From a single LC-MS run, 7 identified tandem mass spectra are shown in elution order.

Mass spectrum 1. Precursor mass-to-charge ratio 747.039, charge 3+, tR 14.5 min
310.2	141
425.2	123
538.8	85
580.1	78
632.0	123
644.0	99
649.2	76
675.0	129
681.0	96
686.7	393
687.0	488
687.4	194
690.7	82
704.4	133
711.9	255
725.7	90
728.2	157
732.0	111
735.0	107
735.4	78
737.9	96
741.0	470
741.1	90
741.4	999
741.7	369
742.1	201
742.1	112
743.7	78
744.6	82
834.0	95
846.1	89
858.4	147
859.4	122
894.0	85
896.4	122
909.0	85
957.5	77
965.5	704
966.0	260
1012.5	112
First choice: ESDQNKDGKLTKEEIVDKY 90%
Theoretical neutral mass: 2238.1016 Da
Observed mass: 2238.095 Da
Annotated peaks: {"310.2": "y2", "425.2": "y3", "687.0": "b18³⁺", "704.4": "y18³⁺", "711.9": "y12²⁺", "741.4": "parent-H2O³⁺", "858.4": "b15²⁺", "965.5": "b17²⁺", "1012.5": "y17²⁺"}

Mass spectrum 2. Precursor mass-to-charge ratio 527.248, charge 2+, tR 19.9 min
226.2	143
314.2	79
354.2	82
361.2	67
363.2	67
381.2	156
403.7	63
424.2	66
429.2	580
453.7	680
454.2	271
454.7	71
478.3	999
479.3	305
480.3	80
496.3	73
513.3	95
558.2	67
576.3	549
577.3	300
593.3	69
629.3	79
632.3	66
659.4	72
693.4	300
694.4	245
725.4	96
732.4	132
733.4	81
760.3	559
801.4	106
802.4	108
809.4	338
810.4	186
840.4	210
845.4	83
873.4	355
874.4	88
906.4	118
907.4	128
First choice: FPDTDPKAY 99%
Theoretical neutral mass: 1052.4815 Da
Observed mass: 1052.481 Da
Annotated peaks: {"363.2": "y3-H2O", "381.2": "y3", "453.7": "y8²⁺", "478.3": "y4", "479.3": "y4 iso1", "558.2": "b5-H2O", "576.3": "b5", "593.3": "y5", "694.4": "y6", "801.4": "b7", "809.4": "y7", "810.4": "y7 iso1", "906.4": "y8"}

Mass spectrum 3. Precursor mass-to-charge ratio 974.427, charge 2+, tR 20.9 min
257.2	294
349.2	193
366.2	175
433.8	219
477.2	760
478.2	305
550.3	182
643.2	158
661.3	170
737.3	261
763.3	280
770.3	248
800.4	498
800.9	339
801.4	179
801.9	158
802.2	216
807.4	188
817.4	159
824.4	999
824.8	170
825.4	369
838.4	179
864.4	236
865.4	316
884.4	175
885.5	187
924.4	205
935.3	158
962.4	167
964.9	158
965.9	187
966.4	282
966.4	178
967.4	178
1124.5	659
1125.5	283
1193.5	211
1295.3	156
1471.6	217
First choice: GYQQPSYPEQGYDRPY 99%
Theoretical neutral mass: 1946.8435 Da
Observed mass: 1946.839 Da
Annotated peaks: {"349.2": "b3", "477.2": "b4", "478.2": "b4 iso1", "550.3": "y4", "643.2": "b6-H2O", "661.3": "b6", "770.3": "y6", "800.4": "y13²⁺", "807.4": "b7-NH3", "824.4": "b7", "864.4": "y14²⁺", "966.4": "parent-NH3²⁺", "1124.5": "y9", "1125.5": "y9 iso1", "1471.6": "y12"}

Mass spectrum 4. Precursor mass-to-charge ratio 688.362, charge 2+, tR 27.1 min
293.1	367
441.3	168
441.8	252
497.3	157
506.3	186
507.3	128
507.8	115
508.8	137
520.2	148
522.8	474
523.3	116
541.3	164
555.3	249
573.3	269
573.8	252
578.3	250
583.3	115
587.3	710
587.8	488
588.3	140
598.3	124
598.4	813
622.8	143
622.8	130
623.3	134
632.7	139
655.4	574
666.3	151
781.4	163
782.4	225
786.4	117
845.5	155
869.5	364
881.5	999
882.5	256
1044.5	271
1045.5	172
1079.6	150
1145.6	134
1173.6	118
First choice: ARGVLTGPEYEAL 99%
Theoretical neutral mass: 1374.7143 Da
Observed mass: 1374.709 Da
Annotated peaks: {"441.3": "b9²⁺", "497.3": "b5", "522.8": "b10²⁺", "587.3": "b11²⁺", "598.4": "b6", "622.8": "b12²⁺", "655.4": "b7", "881.5": "b9", "882.5": "b9 iso1", "1044.5": "b10", "1045.5": "b10 iso1", "1145.6": "a11", "1173.6": "b11"}

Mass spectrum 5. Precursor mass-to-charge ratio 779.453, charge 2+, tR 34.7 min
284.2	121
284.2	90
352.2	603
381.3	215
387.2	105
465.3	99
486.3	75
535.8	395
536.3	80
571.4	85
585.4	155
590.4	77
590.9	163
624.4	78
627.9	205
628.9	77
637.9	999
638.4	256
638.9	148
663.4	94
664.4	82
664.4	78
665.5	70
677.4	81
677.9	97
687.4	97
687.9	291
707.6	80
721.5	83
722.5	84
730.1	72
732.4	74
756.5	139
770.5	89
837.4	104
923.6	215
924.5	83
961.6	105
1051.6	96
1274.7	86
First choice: ALVPKLVKEEVFW 99%
Theoretical neutral mass: 1556.8967 Da
Observed mass: 1556.891 Da
Annotated peaks: {"284.2": "b3", "352.2": "y2", "381.3": "b4", "637.9": "y10²⁺", "677.4": "b12²⁺", "687.4": "y11²⁺", "721.5": "b7", "770.5": "parent-H2O²⁺", "837.4": "y6", "961.6": "b9-NH3", "1274.7": "y10"}

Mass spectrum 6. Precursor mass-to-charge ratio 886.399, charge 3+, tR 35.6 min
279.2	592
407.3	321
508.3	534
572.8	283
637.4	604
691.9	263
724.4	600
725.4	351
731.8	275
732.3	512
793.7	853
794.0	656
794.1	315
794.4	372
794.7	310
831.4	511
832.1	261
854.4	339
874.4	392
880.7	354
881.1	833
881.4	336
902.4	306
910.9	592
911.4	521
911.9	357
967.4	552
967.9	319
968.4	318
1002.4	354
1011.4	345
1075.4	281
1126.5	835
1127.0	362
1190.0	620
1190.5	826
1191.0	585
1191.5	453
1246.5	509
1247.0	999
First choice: RTATEEWGTEDWNEDLSETKIF 90%
Theoretical neutral mass: 2656.1929 Da
Observed mass: 2656.175 Da
Annotated peaks: {"279.2": "y2", "407.3": "y3", "508.3": "y4", "637.4": "y5", "724.4": "y6", "725.4": "y6 iso1", "731.8": "b12²⁺", "794.0": "b20³⁺", "874.4": "b7", "880.7": "parent-H2O³⁺", "910.9": "b15²⁺", "967.4": "b16²⁺", "1011.4": "b17²⁺", "1075.4": "b18²⁺", "1126.5": "b19²⁺", "1190.5": "b20²⁺", "1247.0": "b21²⁺"}

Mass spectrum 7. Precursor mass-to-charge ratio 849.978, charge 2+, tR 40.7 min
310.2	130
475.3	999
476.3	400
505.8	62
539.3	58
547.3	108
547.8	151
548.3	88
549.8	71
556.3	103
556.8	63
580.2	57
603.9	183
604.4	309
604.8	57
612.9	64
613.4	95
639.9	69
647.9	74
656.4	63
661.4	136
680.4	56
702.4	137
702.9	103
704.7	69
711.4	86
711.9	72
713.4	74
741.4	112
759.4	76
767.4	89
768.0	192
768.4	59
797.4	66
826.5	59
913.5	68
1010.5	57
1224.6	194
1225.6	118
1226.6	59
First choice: GAGRAAPVSGSVTIPVLF 90%
Theoretical neutral mass: 1697.9465 Da
Observed mass: 1697.941 Da
Annotated peaks: {"475.3": "y4", "476.3": "y4 iso1", "505.8": "b12²⁺", "556.3": "b13²⁺", "661.4": "b15²⁺", "680.4": "b8", "767.4": "b9", "1010.5": "b12", "1224.6": "b14", "1225.6": "b14 iso1"}

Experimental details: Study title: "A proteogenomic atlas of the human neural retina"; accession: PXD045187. Derived from Homo sapiens. Sample details: material: neural retina; clinical group: healthy (no visual impairment). The proteins had been digested by chymotrypsin. The data come from timsTOF Pro 2. Expect fragment mass errors of up to 0.5 m/z.